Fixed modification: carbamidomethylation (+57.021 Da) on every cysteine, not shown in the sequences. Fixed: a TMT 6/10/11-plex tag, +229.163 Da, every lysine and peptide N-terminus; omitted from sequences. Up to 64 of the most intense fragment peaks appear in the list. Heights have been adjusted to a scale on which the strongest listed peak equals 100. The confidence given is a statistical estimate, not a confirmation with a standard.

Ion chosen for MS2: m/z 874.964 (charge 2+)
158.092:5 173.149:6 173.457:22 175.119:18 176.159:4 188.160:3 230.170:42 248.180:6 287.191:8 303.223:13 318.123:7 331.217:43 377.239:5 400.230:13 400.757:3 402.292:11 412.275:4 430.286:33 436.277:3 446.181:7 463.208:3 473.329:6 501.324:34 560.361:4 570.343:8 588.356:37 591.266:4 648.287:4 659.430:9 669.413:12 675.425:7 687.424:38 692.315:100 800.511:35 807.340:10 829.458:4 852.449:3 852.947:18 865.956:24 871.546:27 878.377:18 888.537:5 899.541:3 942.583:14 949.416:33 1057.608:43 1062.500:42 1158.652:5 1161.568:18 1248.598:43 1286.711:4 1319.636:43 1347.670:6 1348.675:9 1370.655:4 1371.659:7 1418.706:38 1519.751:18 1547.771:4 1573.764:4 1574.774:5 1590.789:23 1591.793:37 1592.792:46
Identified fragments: 175.119 y1 +R; 463.208 y3 +QC; 591.266 y4 +Q; 692.315 y5 +T; 807.340 y6 +D; 878.377 y7 +A; 949.416 y8 +A; 1062.500 y9 +L; 1161.568 y10 +V; 1248.598 y11 +S; 1319.636 y12 +A; 1418.706 y13 +V; 331.217 b1 +T; 430.286 b2 +V; 501.324 b3 +A; 588.356 b4 +S; 687.424 b5 +V; 800.511 b6 +L; 871.546 b7 +A; 942.583 b8 +A; 1057.608 b9 +D; 1158.652 b10 +T; 1286.711 b11 +Q; 158.092 y1-NH3; 318.123 y2-NH3; 446.181 y3-NH3; 412.275 b2-H2O; 570.343 b4-H2O; 669.413 b5-H2O; 303.223 a1; 402.292 a2; 473.329 a3; 560.361 a4; 659.430 a5; 865.956 parent-H2O++; 230.170 intact tag
ID: TVASVLAADTQQCR (0.99)
PTMs: only the fixed ones | Calculated monoisotopic mass: 1747.9090 Da | Cleavages seen: 12 of 13 | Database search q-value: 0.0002 | From protein: Fibrous sheath-interacting protein 2 (FSIP2, Q5CZC0) | Neutral mass: 1747.913 Da | Order not shown by the fragments: Q12-C13

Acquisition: In terms of species, the sample is from Homo sapiens. The sample: material: sperm from semen; clinical group: normal. Peptides were generated by digestion with trypsin. Which instrument and fragmentation? Orbitrap Fusion and HCD.